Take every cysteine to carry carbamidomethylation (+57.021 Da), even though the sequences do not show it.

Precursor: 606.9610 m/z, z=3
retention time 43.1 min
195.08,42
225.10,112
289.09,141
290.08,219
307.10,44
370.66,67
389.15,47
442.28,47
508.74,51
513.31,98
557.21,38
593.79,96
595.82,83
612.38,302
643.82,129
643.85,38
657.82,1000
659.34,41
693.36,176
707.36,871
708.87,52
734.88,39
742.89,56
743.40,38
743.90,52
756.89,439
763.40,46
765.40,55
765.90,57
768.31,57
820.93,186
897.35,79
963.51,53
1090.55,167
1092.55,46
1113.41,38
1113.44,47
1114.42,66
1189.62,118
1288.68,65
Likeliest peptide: SHPEVSIEHLGQVVQC - 0.90
Molecular formula: C77H123N23O26S | Theoretical neutral mass: 1817.8730 Da | Precursor mass error: -6.5 ppm | Matched intensity: 59% | Bond coverage: 7 of 15 | Measured neutral mass: 1817.861 Da | Cleavage: one end was not made by the enzyme
Fragment ions:
m/z 225.10: b(2)
m/z 289.09: y(2)-H2O
m/z 290.08: y(2)-NH3
m/z 307.10: y(2)
m/z 389.15: y(3)-NH3
m/z 508.74: b(9)²⁺
m/z 593.79: b(11)²⁺
m/z 657.82: b(12)²⁺
m/z 707.36: b(13)²⁺
m/z 756.89: b(14)²⁺
m/z 820.93: b(15)²⁺

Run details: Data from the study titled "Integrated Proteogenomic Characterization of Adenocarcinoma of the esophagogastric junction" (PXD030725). The sample originates from Homo sapiens. The sample: material: esophagogastric junction tissue. Cleaved with trypsin. The experiment used autoflex as its mass spectrometer.